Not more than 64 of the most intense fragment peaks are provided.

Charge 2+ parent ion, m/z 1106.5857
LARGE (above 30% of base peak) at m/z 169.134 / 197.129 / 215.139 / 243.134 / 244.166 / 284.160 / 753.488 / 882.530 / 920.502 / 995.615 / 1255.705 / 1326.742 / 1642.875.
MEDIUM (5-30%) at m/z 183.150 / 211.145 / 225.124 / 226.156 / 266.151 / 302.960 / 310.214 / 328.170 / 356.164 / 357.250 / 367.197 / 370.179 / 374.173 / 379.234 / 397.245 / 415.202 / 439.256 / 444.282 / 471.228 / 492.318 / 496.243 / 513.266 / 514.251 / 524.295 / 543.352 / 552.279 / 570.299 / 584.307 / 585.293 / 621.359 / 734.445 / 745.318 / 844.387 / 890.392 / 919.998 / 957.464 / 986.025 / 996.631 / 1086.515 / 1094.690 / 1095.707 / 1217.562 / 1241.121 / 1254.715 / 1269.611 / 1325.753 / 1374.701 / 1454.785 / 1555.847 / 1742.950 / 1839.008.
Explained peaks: y2 +PK (244.166) | y3 +I (357.250) | y4 +S (444.282) | y5 +V (543.352) | y7 +PI (753.488) | y8 +E (882.530) | y9 +I (995.615) | y10 +V (1094.690) | y11 +C[Carbamidomethyl] (1254.715) | y12 +A (1325.753) | y13 +Q[Deamidated] (1454.785) | y14 +T (1555.847) | y15 +S (1642.875) | y17 +PV (1839.008) | y17++ (919.998) | b2 +EI (243.134) | b3 +M (374.173) | b4 +P (471.228) | b5 +V (570.299) | b11 (1217.562) | y2-H2O (226.156) | b2-H2O (225.124) | b3-H2O (356.164) | a2 (215.139) | internal PV-CO (169.134) | internal PI-CO (183.150) | internal PV (197.129) | internal PI (211.145) | internal PVS-H2O (266.151) | internal PVS (284.160) | internal PIV (310.214) | internal MPV (328.170) | internal PIVS (397.245) | internal MPVS (415.202) | internal VIEP (439.256) | internal PVSTQ[Deamidated] (514.251) | internal PVSTQ[Deamidated]A (585.293) | y17++ iso1 (920.502)
Candidate peptides:
- EIMPVSTQ[Deamidated]AC[Carbamidomethyl]VIEPIVSIPK (confidence 98%)
Modified residues: deamidation on Q8 and carbamidomethylation on C10 | Formula: C98H166N22O31S2 | Precursor mass error: +1.7 ppm | Explained intensity: 72% | Backbone bonds with an ion: 16 of 19 | Species: Homo sapiens | Observed mass: 2211.157 Da | Stretches of unproven order: E1-I2, P14-I15, P19-K20

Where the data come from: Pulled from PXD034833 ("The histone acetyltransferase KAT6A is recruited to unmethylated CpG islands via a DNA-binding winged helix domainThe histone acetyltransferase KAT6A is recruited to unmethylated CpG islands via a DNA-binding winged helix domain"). Taxonomy: Homo sapiens. Affinity purification–mass spectrometry to identify interaction partners of the histone acetyltransferase KAT6A. FLAG-HA-tagged wild-type KAT6A, a winged helix WH1 KQ-AA DNA-binding mutant and a FLAG-HA-GFP control were stably expressed in HEK293 cells and immunoprecipitated, in biological triplicates. Experimental condition: strain: HEK293; material: cells; extract: FLAG immunoprecipitation. The digesting enzyme was trypsin. Precursors were fragmented using HCD; instrument: Q Exactive HF.